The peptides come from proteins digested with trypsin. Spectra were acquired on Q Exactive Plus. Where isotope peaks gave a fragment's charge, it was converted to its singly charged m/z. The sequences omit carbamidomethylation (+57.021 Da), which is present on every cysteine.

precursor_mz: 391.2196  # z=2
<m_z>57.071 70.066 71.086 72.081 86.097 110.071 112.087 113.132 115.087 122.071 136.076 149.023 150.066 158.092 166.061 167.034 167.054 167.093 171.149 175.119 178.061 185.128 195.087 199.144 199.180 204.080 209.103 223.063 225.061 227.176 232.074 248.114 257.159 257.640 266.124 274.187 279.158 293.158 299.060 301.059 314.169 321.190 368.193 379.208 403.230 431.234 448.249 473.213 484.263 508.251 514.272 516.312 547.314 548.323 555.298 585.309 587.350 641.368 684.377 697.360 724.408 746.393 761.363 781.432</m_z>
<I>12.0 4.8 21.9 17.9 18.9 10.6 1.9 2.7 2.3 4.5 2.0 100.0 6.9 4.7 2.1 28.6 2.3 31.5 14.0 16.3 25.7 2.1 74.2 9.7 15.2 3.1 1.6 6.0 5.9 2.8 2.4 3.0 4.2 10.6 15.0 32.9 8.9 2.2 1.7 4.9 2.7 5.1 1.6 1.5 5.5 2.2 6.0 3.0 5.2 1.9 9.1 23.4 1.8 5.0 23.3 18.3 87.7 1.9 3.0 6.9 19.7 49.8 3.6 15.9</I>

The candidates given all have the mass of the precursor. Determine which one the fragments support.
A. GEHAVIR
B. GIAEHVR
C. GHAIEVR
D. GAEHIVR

It's C: GHAIEVR.

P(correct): 0.99
Ion assignments: 587.350 [y5+], 195.087 [b2+], 274.187 [y2+], 167.093 [a2+], 516.312 [y4+], 724.408 [y6+], 86.097 [Imm-L/I], 72.081 [Imm-V], 175.119 [y1+], 781.432 [precursor+], 266.124 [b3+], 110.071 [Imm-H], 403.230 [y3+], 158.092 [y1-NH3+], 257.159 [y2-NH3+], 248.114 [b3-H2O+], 314.169 [internal AIE], 185.128 [internal AI], 112.087 [Imm-R-NH3], 508.251 [b5+], 209.103 [internal HA], 379.208 [b4+]